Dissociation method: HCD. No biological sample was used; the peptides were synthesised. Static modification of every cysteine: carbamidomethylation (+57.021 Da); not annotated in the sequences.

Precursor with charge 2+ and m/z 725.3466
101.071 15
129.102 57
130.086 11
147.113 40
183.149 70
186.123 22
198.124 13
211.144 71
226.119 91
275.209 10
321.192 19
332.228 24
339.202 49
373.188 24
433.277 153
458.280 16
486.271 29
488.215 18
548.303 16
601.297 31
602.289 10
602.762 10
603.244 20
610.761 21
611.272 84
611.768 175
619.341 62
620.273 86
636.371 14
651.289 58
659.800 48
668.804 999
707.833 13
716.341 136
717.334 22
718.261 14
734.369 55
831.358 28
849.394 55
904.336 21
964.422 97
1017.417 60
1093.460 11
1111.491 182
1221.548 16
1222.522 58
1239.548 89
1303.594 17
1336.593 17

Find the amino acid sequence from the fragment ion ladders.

The 2+ precursor ion, m/z 725.3466, has neutral mass 1448.679 Da.

The y ladder begins at 19.018 (water plus a proton) and is read from the C-terminus:
y1 147.113: +128.095 = K
y2 275.209: +128.096 = K
y3 332.228: +57.019 = G
y4 433.277: +101.049 = T
y5 548.303: +115.026 = D
y6 619.341: +71.038 = A
y7 734.369: +115.028 = D
y8 849.394: +115.025 = D
y9 964.422: +115.028 = D
y10 1111.491: +147.069 = F
y11 1239.548: +128.057 = Q
y12 1336.593: +97.045 = P
The gap from the last y ion to the whole peptide (MH+) is 113.09, which corresponds to L/I

b ions, from the N-terminus, starting at a proton (1.007):
b2 211.144: +210.137 = a mass that would fit L/I + P
b3 339.202: +128.058 = Q
b4 486.271: +147.069 = F
b5 601.297: +115.026 = D
b7 831.358: +230.061 = a gap consistent with D + D
b9 1017.417: +186.059 = a mass that would fit A + D, or E + G

Matched to LPQFDDDADTGKK, 1448.678 Da calc. The mass differences alone cannot distinguish L from I.

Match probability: 99%
What each peak is:
imm Q: 101.071
y1-H2O: 129.102
y1-NH3: 130.086
y1: 147.113
a2: 183.149
int(GK): 186.123
int(PQ-CO): 198.124
b2: 211.144
int(PQ): 226.119
y2: 275.209
b3-H2O: 321.192
y3: 332.228
b3: 339.202
int(PQF): 373.188
y4: 433.277
b4: 486.271
int(PQFD): 488.215
y5: 548.303
b5: 601.297
int(PQFDD): 603.244
y11-H2O^2+: 611.272
y11-NH3^2+: 611.768
y6: 619.341
y11^2+: 620.273
y12-H2O^2+: 659.800
y12^2+: 668.804
precursor-H2O^2+: 716.341
y7-NH3: 717.334
y7: 734.369
b7: 831.358
y8: 849.394
y9: 964.422
b9: 1017.417
y10: 1111.491
y11-H2O: 1221.548
y11-NH3: 1222.522
y11: 1239.548
y12: 1336.593